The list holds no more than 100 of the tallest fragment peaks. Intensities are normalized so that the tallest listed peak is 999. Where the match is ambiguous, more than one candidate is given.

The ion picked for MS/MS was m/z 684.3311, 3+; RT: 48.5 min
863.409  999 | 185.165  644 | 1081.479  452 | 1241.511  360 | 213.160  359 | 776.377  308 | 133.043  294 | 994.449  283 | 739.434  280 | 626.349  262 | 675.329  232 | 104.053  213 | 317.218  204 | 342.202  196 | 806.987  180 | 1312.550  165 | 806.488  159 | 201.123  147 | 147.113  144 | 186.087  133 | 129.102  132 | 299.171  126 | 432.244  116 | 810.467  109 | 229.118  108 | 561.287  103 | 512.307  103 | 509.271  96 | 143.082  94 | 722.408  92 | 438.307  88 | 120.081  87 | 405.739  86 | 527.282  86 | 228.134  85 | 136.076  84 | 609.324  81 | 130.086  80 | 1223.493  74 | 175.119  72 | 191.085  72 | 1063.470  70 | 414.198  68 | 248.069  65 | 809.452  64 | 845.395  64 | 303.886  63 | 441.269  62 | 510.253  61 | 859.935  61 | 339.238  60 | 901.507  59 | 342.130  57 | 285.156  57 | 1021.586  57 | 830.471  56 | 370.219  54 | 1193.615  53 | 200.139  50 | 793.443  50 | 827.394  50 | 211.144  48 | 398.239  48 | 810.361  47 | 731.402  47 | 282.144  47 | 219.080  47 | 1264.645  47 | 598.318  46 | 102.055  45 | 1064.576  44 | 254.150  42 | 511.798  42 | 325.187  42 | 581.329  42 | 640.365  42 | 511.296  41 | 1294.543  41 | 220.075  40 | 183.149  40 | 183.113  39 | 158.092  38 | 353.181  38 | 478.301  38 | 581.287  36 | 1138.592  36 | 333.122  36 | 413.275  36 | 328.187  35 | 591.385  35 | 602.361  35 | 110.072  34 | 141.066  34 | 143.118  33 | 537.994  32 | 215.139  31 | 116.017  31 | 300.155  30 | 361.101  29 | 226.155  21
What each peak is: imm(E) 102.055 | imm(M) 104.053 | y1-H2O 129.102 | y1-NH3 130.086 | imm(C(cam)) 133.043 | y1 147.113 | internal-AN-CO 158.092 | a2 185.165 | internal-AN 186.087 | internal-SM-CO 191.085 | internal-NL-CO 200.139 | internal-VE-CO 201.123 | b2 213.160 | internal-SM 219.080 | internal-C(cam)S-CO 220.075 | internal-NL 228.134 | internal-VE 229.118 | internal-C(cam)S 248.069 | internal-EVA-H2O 282.144 | internal-VAN 285.156 | internal-ANL 299.171 | internal-EVA 300.155 | y3 317.218 | internal-VEV 328.187 | b3 342.202 | internal-VANL 398.239 | a4 413.275 | internal-EVAN 414.198 | y4 432.244 | b4 441.269 | b5 512.307 | y5 561.287 | b6-NH3 609.324 | b6 626.349 | y6 675.329 | b7-NH3 722.408 | b7 739.434 | y7 776.377 | b8-NH3 793.443 | b8 810.467 | y8-H2O 845.395 | y8 863.409 | y9 994.449 | y10-H2O 1063.470 | y10 1081.479 | y11-H2O 1223.493 | y11 1241.511 | y12-H2O 1294.543 | y12 1312.550
Best match: LVEVANLAC(cam)SMSTNEDGIK [99%]
Formula: C84H143N23O32S2
Precursor mass error: +0.2 ppm
Matched intensity: 73%
Bond coverage: 16 of 18
Protein: Catenin alpha-3 (CTNNA3, Q9UI47)
Residues: 425-443
Taxon: Homo sapiens
Measured neutral mass: 2049.971 Da

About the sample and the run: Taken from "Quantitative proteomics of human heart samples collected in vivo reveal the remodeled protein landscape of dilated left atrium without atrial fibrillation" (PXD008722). The sample originates from Homo sapiens. Sample details: material: right atrium biopsy; clinical group: mitral valve regurgitation; fraction: 8. The protease used was trypsin. Fragment spectra were generated by HCD and measured on Q Exactive.